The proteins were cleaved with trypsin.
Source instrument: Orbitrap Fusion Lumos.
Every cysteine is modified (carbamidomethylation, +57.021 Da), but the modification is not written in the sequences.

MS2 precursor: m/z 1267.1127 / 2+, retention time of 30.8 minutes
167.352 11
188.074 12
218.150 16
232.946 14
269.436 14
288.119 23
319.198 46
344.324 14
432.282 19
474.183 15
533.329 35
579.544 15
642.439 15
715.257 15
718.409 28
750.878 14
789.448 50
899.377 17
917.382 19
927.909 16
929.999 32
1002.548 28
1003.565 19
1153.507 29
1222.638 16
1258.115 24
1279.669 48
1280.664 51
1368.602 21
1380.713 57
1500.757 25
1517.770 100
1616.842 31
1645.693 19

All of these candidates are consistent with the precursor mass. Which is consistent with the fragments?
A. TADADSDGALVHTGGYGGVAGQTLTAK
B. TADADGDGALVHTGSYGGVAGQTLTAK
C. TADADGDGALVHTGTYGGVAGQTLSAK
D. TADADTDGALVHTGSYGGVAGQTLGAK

Answer: A (TADADSDGALVHTGGYGGVAGQTLTAK).

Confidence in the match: 0.99
What each peak is: {"218.150": "y2", "288.119": "b3", "319.198": "y3", "432.282": "y4", "474.183": "b5", "533.329": "y5", "715.257": "b8-H2O", "718.409": "y7", "750.878": "y16-NH3++", "789.448": "y8", "899.377": "b10-H2O", "917.382": "b10", "927.909": "b21-H2O++", "1002.548": "y11", "1153.507": "b12", "1222.638": "y13", "1258.115": "precursor-H2O++", "1279.669": "y14", "1280.664": "y14 isotope", "1368.602": "b15", "1380.713": "y15", "1517.770": "y16", "1616.842": "y17"}